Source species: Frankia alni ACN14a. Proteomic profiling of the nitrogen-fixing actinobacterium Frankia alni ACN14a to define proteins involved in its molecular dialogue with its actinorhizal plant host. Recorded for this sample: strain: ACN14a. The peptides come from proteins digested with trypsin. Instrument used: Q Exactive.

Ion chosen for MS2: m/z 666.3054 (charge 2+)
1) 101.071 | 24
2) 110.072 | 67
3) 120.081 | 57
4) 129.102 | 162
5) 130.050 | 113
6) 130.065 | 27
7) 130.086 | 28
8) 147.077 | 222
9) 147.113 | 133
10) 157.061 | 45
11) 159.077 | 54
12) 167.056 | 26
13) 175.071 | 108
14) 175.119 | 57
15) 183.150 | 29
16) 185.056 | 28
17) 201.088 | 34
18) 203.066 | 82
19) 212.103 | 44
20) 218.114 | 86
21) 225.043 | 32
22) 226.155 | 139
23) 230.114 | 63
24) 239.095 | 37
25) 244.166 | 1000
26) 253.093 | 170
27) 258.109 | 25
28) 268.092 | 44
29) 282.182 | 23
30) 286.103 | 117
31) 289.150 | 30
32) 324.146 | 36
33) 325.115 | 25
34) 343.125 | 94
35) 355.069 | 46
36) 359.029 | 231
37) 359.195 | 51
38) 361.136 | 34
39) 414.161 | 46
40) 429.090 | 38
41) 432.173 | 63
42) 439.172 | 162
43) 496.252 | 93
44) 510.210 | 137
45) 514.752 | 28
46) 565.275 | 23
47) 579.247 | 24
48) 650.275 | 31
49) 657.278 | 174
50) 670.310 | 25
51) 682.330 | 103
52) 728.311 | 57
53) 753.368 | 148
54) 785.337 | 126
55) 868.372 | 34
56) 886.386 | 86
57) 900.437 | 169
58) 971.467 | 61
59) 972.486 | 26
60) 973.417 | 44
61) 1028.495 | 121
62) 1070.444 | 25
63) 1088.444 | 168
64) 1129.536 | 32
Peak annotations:
110.072 H immonium
120.081 F immonium
129.102 y1-H2O
130.086 y1-NH3
147.113 y1
159.077 int. TG
175.071 a2
185.056 b2-H2O
203.066 b2
212.103 int. TGA-H2O
226.155 y2-H2O
230.114 int. TGA
244.166 y2
253.093 int. HD
286.103 b3-H2O
324.146 int. WH
343.125 b4-H2O
359.195 y3
361.136 b4
414.161 b5-H2O
432.173 b5
439.172 int. WHD
496.252 y4
510.210 int. AWHD
514.752 y9++
565.275 y10++
579.247 b6
650.275 b7
682.330 y5
753.368 y6
900.437 y7
971.467 y8
973.417 b9
1028.495 y9
1088.444 b10
1129.536 y10
Hits: {"DSTGAFAWHDPK": 0.99}
PTMs: none; Elemental formula: C60H82N16O19; Explained intensity: 69%; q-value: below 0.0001; Species: Frankia alni; Observed mass: 1330.596 Da